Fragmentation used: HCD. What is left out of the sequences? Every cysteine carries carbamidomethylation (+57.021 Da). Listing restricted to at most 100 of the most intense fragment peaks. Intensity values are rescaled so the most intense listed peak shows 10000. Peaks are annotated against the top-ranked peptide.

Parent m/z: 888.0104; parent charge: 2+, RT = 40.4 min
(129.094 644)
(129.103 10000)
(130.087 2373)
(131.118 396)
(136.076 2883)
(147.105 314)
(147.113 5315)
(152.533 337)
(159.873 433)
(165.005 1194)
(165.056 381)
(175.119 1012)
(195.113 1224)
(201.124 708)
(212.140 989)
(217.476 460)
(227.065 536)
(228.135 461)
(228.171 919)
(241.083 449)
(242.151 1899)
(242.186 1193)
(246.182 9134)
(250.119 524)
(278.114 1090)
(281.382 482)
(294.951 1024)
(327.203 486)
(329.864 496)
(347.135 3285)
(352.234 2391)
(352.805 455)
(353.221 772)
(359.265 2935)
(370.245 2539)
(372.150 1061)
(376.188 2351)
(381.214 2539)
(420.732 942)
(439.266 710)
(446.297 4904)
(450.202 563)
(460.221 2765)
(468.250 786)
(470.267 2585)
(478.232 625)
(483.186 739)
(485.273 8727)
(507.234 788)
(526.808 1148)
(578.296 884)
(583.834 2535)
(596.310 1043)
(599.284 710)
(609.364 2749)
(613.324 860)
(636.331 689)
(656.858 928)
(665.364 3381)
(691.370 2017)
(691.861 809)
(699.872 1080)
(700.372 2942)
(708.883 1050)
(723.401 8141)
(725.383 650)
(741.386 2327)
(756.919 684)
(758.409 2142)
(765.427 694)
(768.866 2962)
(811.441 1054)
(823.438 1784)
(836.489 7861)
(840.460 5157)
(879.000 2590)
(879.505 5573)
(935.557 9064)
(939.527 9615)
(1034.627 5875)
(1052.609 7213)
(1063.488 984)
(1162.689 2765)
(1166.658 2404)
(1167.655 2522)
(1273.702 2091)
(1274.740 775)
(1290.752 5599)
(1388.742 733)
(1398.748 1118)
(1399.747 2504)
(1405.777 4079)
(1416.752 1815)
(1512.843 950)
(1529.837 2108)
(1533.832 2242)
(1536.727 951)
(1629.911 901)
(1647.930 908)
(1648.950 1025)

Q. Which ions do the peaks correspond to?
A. 147.11 = y1 +K | 246.18 = y2 +V | 359.27 = y3 +I | 446.30 = y4 +S | 609.36 = y5 +Y | 723.40 = y6 +N | 836.49 = y7 +I | 935.56 = y8 +V | 1034.63 = y9 +V | 1162.69 = y10 +Q | 1290.75 = y11 +Q | 1405.78 = y12 +D | 1533.83 = y13 +Q | 242.19 = b2 +KL | 370.25 = b3 +Q | 485.27 = b4 +D | 741.39 = b6 +QQ | 840.46 = b7 +V | 420.73 = b7 2+ | 939.53 = b8 +V | 470.27 = b8 2+ | 1052.61 = b9 +I | 526.81 = b9 2+ | 1166.66 = b10 +N | 583.83 = b10 2+ | 665.36 = b11 2+ +Y | 1416.75 = b12 +S | 708.88 = b12 2+ | 1529.84 = b13 +I | 765.43 = b13 2+ | 129.10 = y1-H2O | 130.09 = y1-NH3 | 228.17 = y2-H2O | 1388.74 = y12-NH3 | 758.41 = y13-H2O 2+ | 352.23 = b3-H2O | 353.22 = b3-NH3 | 468.25 = b4-NH3 | 596.31 = b5-NH3 | 823.44 = b7-NH3 | 1398.75 = b12-H2O | 699.87 = b12-H2O 2+ | 700.37 = b12-NH3 2+ | 879.00 = parent-H2O 2+ | 201.12 = internal SI | 228.14 = internal QV | 242.15 = internal LQ | 250.12 = internal NY-CO | 278.11 = internal NY | 327.20 = internal QVV | 372.15 = internal QDQ | 478.23 = internal INYS | 136.08 = immonium Y | 1167.66 = b10 iso1

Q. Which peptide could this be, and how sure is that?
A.
* KLQDQQVVINYSIVK (99%)

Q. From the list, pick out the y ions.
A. y1, y2, y3, y4, y5, y6, y7, y8, y9, y10, y11, y12 and y13.

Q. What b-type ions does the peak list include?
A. b2, b3, b4, b6, b7, b8, b9, b10, b11, b12 and b13.